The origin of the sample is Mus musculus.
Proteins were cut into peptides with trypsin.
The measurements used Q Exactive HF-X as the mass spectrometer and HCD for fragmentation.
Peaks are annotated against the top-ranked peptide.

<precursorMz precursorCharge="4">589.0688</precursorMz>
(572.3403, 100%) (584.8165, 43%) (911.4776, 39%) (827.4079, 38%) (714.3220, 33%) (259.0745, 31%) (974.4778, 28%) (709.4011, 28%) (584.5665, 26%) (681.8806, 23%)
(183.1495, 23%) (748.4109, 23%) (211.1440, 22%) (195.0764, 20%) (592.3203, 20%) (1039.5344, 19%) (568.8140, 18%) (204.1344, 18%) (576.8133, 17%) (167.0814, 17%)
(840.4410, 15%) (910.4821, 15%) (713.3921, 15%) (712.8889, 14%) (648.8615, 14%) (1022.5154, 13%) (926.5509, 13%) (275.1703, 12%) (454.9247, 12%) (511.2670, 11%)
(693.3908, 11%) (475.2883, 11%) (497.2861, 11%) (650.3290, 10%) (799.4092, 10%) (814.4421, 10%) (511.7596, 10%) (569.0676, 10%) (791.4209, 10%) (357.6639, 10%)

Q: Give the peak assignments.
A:
204.1344 → y2
275.1703 → y3
475.2883 → y5
572.3403 → y6
709.4011 → y7
840.4410 → y8
911.4776 → y9
1039.5344 → y10
576.8133 → y11++
681.8806 → y13++
454.9247 → y13+++
693.3908 → y19+++
1022.5154 → y10-NH3
511.2670 → y10-H2O++
511.7596 → y10-NH3++
259.0745 → b2-NH3
714.3220 → b6-NH3
357.6639 → b6-NH3++
827.4079 → b7-NH3
974.4778 → b8-NH3
592.3203 → b10-H2O++
648.8615 → b11-H2O++
712.8889 → b12-H2O++
748.4109 → b13-H2O++
584.5665 → precursor-H2O++++
584.8165 → precursor-NH3++++
183.1495 → int PL-CO
211.1440 → int PL
713.3921 → b12-H2O++ iso1

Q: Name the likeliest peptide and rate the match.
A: QM[+15.9949]LGERLFPLIQAMHPSLAGK, confident

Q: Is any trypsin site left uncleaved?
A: Number missed: 1, directly after R6.

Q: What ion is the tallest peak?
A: For m/z 572.3403, the assignment is y6: the last 6 residues (PSLAGK), charge 1+.

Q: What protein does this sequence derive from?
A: Polyadenylate-binding protein 1 (Pabpc1, P29341), residues 560 to 580.

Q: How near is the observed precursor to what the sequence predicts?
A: Error +0.6 ppm vs. calculated m/z 589.0684.